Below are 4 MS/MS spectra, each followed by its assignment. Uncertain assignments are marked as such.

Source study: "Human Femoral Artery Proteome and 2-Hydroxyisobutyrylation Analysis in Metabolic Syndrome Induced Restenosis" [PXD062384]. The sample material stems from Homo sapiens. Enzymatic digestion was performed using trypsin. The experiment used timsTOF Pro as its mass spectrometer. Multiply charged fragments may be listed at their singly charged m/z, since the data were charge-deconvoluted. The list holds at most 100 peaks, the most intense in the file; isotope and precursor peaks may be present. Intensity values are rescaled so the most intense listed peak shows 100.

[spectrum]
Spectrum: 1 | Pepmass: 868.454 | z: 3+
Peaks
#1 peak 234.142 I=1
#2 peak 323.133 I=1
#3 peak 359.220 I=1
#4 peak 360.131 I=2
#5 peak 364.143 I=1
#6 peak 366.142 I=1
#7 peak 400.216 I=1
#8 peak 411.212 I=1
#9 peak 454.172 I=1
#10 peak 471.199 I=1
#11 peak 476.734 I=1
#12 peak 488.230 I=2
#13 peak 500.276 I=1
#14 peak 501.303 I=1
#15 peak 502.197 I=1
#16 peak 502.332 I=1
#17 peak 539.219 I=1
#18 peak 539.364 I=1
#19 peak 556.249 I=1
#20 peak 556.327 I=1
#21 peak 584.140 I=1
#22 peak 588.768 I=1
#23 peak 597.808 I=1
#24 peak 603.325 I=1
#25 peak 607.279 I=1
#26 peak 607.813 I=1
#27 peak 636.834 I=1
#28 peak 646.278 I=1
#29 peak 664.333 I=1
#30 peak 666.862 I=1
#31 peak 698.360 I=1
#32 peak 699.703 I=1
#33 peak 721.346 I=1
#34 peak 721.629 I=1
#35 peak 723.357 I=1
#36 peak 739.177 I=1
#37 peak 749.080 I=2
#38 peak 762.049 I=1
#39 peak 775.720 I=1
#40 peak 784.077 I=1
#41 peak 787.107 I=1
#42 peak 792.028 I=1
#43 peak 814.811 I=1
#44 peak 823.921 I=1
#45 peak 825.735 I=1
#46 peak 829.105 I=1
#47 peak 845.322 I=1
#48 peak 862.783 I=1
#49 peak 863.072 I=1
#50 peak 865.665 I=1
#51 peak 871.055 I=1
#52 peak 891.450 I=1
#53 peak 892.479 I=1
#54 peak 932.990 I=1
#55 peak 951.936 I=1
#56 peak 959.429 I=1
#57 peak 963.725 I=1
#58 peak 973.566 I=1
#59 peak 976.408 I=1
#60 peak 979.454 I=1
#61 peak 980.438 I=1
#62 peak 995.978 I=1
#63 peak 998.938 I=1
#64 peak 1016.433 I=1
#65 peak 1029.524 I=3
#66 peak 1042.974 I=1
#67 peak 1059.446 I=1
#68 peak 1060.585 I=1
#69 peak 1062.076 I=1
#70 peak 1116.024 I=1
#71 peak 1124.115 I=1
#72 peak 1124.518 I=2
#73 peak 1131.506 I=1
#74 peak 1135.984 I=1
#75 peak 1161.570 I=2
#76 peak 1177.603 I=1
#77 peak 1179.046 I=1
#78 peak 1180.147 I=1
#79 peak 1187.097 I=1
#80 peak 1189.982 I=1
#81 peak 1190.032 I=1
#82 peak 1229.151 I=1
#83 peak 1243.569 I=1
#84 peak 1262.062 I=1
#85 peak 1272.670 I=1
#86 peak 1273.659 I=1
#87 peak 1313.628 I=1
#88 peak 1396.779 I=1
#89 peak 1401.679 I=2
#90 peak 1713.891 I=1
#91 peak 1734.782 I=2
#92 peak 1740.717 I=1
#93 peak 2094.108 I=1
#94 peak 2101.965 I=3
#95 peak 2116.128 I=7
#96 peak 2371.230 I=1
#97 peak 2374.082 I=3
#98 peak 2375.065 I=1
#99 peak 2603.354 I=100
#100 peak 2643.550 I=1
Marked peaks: y2+ 234.142, y6+ 721.346, y8+ 891.450, y11++ 636.834, y18+ 2116.128, b3+ 360.131, b4+ 488.230, b6+ 698.360, b18+ 2094.108, y5-NH3+ 607.279, b4-NH3+ 471.199, b10-H2O++ 607.813, b16-H2O++ 932.990, parent-NH3+++ 862.783, parent+ 2603.354
Peptide call: MNNKPLFLHHVIMHGIPNFESK
Confidence: 60%
Could also be: something else 40%
Measured neutral mass: 2602.340 Da

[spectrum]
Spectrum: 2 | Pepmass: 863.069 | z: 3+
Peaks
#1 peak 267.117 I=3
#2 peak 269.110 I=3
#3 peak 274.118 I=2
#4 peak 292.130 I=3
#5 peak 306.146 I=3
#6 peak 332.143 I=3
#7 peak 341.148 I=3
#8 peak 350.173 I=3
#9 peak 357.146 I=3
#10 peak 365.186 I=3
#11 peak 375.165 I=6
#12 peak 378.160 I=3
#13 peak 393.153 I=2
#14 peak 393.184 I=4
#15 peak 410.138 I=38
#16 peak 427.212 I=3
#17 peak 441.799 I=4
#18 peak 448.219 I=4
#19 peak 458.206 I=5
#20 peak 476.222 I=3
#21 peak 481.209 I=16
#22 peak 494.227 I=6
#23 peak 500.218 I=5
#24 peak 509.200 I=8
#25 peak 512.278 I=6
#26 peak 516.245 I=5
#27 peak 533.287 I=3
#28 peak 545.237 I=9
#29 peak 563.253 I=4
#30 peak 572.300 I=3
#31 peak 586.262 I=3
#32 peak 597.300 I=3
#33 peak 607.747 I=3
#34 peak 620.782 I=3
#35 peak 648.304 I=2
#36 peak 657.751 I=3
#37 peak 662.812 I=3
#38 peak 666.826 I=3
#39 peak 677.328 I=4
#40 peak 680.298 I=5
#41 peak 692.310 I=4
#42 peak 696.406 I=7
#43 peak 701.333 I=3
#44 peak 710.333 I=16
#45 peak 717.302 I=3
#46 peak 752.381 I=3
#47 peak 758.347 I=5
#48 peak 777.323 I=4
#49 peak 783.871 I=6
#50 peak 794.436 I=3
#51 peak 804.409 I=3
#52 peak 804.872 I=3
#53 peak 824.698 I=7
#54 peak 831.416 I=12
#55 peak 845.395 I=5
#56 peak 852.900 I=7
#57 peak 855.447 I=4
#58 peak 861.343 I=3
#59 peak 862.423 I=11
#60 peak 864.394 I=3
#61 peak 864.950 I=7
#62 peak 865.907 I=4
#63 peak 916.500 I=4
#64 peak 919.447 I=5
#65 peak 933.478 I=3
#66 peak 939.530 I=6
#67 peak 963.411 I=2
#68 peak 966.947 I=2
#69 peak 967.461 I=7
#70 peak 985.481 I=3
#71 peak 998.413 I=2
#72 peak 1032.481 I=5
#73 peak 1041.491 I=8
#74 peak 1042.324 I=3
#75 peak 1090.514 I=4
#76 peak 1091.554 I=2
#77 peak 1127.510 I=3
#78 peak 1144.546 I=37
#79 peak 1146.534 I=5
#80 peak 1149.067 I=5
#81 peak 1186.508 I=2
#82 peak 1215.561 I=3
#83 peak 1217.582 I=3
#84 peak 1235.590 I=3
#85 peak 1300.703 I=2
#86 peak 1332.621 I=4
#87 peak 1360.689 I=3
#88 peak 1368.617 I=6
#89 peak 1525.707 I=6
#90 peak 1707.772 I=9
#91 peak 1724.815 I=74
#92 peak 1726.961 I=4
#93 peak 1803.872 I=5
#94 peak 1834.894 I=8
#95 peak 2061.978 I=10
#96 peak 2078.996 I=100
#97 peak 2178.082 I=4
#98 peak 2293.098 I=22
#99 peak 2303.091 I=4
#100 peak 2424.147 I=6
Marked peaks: y4+ 512.278, y6+ 696.406, y9+ 939.530, y19+ 2078.996, y20+ 2178.082, y21+ 2293.098, y22+ 2424.147, b3+ 410.138, b4+ 509.200, y15-NH3++ 804.409, y17-H2O+ 1834.894, y19-NH3+ 2061.978, b6-H2O+ 717.302, a2+ 267.117, a4+ 481.209, internal-PEN 341.148
Peptide call: YMDVPENNQHGYEAGSVALHVEK
Confidence: 90%
Could also be: none
Modified residues: none
Formula: C112H167N31O38S
Matched intensity: 34%
Protein match: Dipeptidyl peptidase 9 (DPP9, Q86TI2)
Measured neutral mass: 2586.185 Da

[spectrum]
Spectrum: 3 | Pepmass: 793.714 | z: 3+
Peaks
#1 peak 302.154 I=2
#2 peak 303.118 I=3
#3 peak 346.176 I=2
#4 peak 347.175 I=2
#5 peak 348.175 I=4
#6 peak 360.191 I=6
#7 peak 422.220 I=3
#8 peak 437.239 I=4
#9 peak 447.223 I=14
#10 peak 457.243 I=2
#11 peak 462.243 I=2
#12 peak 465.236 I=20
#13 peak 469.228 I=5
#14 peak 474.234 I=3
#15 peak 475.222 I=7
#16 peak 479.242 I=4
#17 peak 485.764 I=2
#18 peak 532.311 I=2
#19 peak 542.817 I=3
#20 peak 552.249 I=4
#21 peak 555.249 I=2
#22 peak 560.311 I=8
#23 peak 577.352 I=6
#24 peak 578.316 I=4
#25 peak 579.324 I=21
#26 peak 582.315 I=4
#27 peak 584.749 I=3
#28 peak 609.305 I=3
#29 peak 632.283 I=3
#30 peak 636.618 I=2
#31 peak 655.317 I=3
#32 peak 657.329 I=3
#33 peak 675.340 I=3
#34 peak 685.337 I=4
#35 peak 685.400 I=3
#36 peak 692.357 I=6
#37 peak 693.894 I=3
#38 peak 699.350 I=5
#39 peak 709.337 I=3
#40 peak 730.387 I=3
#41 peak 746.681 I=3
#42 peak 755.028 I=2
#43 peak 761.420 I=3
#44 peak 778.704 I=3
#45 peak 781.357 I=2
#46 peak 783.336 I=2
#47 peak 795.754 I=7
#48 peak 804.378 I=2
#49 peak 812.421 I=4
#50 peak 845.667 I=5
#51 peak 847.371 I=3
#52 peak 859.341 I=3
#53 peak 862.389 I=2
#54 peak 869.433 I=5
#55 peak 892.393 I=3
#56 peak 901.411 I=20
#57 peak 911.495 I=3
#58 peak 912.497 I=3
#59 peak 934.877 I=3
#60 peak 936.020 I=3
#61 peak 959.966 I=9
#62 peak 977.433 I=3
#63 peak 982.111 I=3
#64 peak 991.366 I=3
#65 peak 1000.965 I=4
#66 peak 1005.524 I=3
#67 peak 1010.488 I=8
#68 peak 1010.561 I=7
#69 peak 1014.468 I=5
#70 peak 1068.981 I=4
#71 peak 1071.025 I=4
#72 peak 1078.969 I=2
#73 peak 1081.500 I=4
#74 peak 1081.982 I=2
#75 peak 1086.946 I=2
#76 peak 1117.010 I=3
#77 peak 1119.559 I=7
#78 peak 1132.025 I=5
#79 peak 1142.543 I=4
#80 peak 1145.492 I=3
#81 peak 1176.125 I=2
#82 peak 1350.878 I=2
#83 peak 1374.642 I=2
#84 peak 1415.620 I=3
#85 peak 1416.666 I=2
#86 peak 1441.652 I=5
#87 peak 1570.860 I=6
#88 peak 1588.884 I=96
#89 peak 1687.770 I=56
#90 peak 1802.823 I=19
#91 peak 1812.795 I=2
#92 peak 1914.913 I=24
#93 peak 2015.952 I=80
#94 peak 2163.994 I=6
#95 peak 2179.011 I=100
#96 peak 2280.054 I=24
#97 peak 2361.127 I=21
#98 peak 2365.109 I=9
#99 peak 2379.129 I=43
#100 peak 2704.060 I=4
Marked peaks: y3+ 457.243, y8+ 1005.524, y9+ 1119.559, y11+ 1416.666, y14+ 1687.770, y15++ 901.411, y16+ 1914.913, y17+ 2015.952, y18+ 2179.011, y19+ 2280.054, b4+ 465.236, b5+ 578.316, b6+ 692.357, b12+ 1374.642, b19++ 1117.010, y15-H2O++ 892.393, y18-NH3++ 1081.500, y19-NH3++ 1132.025, b3-H2O+ 346.176, b4-H2O+ 447.223, b5-H2O+ 560.311, b6-NH3+ 675.340, a4+ 437.239, parent+ 2379.129
Peptide call: VTYTINPSSHC[+57.0215]NPNHLSYFK
Confidence: 99%
Could also be: none
Modified residues: carbamidomethylation on C11
Formula: C106H155N29O32S
Matched intensity: 51%
Protein match: E3 ubiquitin-protein ligase HUWE1 (HUWE1, Q7Z6Z7)
Measured neutral mass: 2378.120 Da

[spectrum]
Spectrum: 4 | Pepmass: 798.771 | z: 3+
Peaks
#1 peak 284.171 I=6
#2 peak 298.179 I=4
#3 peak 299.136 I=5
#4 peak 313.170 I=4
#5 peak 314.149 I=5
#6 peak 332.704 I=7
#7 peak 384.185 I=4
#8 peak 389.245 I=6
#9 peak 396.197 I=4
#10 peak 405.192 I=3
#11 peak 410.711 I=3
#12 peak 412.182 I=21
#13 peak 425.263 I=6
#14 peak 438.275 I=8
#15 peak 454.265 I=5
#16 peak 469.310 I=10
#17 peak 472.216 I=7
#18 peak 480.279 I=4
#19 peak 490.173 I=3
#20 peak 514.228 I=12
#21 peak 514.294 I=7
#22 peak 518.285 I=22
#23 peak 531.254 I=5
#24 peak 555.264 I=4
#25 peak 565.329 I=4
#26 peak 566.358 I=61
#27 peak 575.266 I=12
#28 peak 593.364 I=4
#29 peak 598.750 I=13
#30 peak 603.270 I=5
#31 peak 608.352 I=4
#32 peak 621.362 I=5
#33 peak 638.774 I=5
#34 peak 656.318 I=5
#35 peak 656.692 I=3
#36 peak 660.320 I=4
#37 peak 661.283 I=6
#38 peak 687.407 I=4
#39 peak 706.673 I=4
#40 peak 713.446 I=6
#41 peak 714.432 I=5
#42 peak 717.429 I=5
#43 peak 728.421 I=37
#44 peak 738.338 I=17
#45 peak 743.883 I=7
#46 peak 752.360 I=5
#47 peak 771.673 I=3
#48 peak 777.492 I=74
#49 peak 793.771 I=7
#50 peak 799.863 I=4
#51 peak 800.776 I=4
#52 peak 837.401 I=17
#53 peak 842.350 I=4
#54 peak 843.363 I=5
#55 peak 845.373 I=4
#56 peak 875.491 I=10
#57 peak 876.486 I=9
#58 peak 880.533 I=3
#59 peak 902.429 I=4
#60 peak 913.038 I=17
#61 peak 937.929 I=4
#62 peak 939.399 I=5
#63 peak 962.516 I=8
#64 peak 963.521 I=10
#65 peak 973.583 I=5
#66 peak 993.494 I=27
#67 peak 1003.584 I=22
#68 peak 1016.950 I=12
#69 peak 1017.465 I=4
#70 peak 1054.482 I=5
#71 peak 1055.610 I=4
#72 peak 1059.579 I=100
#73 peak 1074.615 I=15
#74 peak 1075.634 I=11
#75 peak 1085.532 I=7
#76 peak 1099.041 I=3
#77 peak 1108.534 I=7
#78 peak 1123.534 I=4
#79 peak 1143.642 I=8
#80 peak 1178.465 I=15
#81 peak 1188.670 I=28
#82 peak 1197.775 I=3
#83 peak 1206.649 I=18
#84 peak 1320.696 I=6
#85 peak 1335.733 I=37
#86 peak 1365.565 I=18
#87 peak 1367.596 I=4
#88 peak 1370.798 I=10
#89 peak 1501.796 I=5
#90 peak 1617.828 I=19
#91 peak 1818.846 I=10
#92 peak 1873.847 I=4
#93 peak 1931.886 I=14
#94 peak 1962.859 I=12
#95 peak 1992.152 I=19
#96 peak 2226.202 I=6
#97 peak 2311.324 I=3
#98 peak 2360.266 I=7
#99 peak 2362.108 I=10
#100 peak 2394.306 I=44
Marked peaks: y3+ 389.245, y4+ 518.285, y6+ 728.421, y7+ 875.491, y8+ 1003.584, y9+ 1074.615, b11+ 1320.696, b13-H2O+ 1501.796, parent+ 2394.306
Peptide call: YSKNVIMEELIAKFLPEELK
Confidence: 90%
Could also be: none
Modified residues: none
Formula: C111H180N24O32S
Matched intensity: 15%
Protein match: LON peptidase N-terminal domain and RING finger protein 3 (LONRF3, Q496Y0)
Measured neutral mass: 2393.291 Da